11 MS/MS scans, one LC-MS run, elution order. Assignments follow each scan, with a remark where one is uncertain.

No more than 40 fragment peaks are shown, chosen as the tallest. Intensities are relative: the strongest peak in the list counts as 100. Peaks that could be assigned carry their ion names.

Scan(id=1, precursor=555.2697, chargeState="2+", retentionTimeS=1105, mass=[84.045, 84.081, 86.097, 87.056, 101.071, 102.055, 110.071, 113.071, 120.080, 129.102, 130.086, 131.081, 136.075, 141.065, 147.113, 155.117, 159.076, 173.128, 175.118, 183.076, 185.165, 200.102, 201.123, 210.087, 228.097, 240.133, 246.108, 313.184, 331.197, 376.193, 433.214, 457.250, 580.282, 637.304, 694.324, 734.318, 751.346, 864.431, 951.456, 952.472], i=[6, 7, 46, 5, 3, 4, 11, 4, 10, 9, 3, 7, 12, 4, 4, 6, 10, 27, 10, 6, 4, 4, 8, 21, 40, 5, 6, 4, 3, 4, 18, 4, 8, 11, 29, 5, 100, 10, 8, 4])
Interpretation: no confident match

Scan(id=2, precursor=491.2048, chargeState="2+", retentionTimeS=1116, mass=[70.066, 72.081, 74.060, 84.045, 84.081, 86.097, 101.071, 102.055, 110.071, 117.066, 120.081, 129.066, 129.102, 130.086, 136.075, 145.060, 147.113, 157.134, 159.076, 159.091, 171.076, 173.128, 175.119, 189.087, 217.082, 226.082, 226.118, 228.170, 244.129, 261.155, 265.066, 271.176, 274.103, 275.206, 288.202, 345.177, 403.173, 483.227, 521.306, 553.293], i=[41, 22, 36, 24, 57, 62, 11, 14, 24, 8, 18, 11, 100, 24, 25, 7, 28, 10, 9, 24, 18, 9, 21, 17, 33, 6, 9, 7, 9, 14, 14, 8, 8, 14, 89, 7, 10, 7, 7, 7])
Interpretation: no confident match

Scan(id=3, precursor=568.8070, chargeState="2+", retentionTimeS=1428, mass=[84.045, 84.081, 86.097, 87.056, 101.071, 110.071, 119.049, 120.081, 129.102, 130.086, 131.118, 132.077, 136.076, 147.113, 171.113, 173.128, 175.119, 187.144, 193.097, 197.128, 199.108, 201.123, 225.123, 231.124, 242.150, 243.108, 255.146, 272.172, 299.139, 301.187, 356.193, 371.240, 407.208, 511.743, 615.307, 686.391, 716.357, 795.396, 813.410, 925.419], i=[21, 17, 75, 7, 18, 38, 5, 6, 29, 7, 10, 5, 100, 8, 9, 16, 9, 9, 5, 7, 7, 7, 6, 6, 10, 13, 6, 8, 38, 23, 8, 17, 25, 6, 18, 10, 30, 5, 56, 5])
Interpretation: unidentified

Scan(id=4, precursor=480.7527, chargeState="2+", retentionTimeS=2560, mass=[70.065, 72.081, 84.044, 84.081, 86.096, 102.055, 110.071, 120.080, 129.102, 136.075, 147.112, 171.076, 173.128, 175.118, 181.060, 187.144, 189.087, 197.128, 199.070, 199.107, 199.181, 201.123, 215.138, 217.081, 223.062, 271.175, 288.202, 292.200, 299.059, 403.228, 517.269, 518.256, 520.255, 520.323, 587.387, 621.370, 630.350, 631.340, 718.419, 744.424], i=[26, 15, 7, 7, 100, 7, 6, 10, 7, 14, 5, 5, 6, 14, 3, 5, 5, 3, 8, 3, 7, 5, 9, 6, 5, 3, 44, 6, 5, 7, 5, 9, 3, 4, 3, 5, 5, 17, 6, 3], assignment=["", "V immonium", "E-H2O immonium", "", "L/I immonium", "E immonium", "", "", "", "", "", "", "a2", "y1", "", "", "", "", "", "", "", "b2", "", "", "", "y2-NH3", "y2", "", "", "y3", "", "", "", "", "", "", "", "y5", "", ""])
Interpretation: TVEDLDIR (confidence 0.85)

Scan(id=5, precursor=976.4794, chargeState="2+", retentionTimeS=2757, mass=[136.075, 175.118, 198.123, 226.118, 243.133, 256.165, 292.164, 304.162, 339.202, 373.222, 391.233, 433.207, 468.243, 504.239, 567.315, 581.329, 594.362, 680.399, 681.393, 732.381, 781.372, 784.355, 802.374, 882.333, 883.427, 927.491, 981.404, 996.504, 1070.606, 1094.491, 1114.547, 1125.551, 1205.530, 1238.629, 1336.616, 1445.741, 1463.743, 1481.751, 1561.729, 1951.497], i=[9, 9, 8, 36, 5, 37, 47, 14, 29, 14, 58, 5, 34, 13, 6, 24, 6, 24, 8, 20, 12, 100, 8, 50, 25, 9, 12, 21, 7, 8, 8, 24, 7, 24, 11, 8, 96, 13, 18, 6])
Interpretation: unidentified

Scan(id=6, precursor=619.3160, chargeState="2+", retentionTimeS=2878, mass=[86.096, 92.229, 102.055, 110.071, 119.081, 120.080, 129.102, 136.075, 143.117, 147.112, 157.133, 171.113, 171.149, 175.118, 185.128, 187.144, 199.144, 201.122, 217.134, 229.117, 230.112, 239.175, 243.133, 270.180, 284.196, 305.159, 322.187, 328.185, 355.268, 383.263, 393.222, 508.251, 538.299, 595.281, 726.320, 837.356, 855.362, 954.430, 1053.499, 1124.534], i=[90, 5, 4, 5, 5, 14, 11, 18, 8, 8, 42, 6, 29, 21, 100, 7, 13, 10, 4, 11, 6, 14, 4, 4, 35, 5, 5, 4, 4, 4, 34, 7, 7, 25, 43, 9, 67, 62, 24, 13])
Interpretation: no reliable match

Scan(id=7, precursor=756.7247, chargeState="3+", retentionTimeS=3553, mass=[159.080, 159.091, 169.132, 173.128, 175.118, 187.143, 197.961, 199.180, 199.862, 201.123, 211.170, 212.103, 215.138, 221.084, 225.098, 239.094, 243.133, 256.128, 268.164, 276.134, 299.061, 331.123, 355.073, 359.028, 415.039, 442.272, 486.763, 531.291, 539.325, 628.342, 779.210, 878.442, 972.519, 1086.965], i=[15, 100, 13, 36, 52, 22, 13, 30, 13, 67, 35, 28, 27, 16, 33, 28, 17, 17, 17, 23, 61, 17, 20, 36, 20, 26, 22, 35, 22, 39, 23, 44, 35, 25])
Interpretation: no peptide assigned

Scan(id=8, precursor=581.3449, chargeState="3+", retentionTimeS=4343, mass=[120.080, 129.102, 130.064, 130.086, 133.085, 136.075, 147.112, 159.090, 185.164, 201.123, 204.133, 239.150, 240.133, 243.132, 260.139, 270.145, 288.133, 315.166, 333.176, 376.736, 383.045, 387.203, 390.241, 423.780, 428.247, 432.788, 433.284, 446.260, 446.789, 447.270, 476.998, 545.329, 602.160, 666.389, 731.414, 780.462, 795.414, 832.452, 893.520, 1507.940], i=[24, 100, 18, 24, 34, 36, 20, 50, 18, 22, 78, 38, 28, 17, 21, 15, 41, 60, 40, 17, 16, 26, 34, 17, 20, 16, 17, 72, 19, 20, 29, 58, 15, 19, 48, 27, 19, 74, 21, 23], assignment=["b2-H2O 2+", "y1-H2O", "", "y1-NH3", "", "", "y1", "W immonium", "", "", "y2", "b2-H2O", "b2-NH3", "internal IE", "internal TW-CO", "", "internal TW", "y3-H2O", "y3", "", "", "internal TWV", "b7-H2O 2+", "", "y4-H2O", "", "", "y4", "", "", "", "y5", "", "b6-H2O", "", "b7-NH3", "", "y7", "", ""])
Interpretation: QKALKDLLTWVIEGK (confidence 0.99)

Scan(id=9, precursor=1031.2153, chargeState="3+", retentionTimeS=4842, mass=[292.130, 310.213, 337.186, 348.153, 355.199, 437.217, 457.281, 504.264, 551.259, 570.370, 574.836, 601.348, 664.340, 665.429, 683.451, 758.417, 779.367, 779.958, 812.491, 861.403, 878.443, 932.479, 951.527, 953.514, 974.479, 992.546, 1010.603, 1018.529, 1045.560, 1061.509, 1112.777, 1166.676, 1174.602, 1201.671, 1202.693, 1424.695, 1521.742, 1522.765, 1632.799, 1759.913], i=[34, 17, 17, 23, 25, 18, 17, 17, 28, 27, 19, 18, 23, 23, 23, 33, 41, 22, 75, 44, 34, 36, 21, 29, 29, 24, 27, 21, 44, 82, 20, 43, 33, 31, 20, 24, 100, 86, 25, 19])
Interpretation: no peptide assigned

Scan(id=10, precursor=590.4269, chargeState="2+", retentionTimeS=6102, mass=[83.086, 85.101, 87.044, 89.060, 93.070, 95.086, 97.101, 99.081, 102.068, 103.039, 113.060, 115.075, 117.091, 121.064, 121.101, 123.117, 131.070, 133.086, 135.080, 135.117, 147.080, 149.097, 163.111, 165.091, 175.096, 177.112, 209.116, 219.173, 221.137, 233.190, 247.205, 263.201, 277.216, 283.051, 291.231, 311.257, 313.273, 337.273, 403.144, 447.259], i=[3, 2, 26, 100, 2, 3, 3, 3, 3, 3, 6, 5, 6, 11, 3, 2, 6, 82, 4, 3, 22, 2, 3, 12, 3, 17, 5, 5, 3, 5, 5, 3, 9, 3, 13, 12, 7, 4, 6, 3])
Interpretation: none found

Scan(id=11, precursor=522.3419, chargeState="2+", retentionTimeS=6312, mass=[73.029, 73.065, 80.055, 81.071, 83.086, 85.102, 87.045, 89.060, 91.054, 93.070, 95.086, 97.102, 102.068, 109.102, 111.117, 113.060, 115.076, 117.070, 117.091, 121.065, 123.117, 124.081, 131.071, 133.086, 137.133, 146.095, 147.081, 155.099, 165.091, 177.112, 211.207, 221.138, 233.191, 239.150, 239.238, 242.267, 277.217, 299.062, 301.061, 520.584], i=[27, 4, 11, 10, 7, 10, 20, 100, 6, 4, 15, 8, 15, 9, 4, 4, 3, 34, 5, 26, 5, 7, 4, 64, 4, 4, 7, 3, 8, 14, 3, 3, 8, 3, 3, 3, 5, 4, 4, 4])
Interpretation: none found

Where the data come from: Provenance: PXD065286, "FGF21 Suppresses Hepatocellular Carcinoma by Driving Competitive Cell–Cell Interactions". This one is from Canis lupus familiaris. Experimental condition: strain: MDCK; material: cells; genotype: FLAG-tagged ASK1 stable expression with tetracycline-inducible Scrib shRNA; extract: biotin switch, anti-FLAG immunoprecipitation of ASK1, trypsin digest. For digestion, trypsin was used. Data acquired on Q Exactive.